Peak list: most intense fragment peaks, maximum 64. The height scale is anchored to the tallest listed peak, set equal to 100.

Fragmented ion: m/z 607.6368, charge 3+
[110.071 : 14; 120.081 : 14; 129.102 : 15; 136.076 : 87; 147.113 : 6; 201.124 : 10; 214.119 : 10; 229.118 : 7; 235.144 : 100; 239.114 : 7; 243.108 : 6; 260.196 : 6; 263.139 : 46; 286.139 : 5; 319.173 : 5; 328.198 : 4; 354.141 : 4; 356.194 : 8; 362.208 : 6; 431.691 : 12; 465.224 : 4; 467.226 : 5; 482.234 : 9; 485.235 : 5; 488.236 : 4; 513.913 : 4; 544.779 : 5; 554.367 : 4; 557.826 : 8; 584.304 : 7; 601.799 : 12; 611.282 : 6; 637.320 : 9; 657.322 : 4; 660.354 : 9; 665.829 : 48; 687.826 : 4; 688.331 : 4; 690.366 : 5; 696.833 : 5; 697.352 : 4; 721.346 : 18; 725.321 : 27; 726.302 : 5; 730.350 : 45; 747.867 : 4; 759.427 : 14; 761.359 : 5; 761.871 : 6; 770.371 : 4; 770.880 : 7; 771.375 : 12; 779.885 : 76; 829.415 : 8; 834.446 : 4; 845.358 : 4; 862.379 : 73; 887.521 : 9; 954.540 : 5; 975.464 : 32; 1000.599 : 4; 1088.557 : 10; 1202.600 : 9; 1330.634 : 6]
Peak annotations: y3+ (319.173), y4+ (482.234), y5+ (611.282), y6+ (725.321), y7+ (862.379), y7++ (431.691), y8+ (975.464), y8++ (488.236), y9+ (1088.557), y9++ (544.779), y10+ (1202.600), y10++ (601.799), y11++ (637.320), y12+ (1330.634), y12++ (665.829), y13++ (730.350), y14++ (779.885), y15++ (829.415), b2+ (263.139), b3+ (362.208), y7-NH3+ (845.358), y12-NH3++ (657.322), y13-H2O++ (721.346), y14-H2O++ (770.880), b14-H2O++ (771.375), a2+ (235.144), internal VE-CO (201.124), internal VE (229.118), internal GAN (243.108), internal VEG (286.139), internal GANL (356.194), H immonium (110.071), Y immonium (136.076)
Shortlist:
  YVVEGANLIHNEYGSR [0.99]
Modified residues: none
Elemental formula: C80H121N23O26
Calculated mass: 1819.8853 Da
Mass error: +1.8 ppm
Backbone bonds with an ion: 13 of 15
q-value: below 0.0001
Order taken from the database: G14-R16

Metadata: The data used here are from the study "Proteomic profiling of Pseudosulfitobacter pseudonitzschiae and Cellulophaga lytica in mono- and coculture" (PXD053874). Species in the dataset: Cellulophaga lytica and Pseudosulfitobacter pseudonitzschiae. Recorded for this sample: material: cells from agar colonies; medium: RMAR agar (1.2% agar). Proteins were proteolysed with trypsin. MS/MS on Orbitrap Exploris 480, fragmentation by HCD.